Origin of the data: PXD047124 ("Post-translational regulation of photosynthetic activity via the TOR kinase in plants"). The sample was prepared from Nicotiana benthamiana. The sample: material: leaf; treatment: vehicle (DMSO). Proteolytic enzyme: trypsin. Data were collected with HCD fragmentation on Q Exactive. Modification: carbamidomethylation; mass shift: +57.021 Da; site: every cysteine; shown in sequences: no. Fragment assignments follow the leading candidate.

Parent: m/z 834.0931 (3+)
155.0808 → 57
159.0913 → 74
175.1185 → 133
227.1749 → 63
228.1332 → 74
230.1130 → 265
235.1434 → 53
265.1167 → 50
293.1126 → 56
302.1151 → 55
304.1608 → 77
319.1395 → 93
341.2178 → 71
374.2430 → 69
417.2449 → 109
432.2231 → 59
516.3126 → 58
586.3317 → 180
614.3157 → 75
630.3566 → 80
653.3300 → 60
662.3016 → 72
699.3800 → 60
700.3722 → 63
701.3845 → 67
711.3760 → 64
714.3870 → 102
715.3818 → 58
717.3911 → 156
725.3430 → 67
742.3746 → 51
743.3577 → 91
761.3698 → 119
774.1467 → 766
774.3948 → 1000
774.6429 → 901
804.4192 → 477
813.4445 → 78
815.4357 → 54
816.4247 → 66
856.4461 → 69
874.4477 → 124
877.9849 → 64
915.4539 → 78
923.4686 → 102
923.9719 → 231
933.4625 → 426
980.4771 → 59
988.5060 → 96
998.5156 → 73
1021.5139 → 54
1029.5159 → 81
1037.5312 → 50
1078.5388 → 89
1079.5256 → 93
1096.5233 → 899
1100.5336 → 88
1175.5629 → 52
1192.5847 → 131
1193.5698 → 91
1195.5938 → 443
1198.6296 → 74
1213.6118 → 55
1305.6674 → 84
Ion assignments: y9 (1096.5233), y7 (804.4192), y10 (1195.5938), y8 (933.4625), y6 (717.3911), y1 (175.1185), b12 (1192.5847), b9 (874.4477), b8 (761.3698), y3 (417.2449), FGN internal (319.1395), b8-18 (743.3577), b11 (1078.5388), b13 (1305.6674), y5 (630.3566), y8-18 (915.4539), y2 (304.1608), NI internal (228.1332), b7 (662.3016), b9-18 (856.4461), y6-18 (699.3800), IFGN internal (432.2231), y4 (516.3126), YE internal (293.1126), b10 (1021.5139), b12-17 (1175.5629), YE-28 internal (265.1167)
Top candidate: VSSTETGVIFGNIVYESSNVLER
Confidence: 0.99
Error: +3.3 ppm; Matched intensity: 43%; Backbone bonds with an ion: 16 of 22; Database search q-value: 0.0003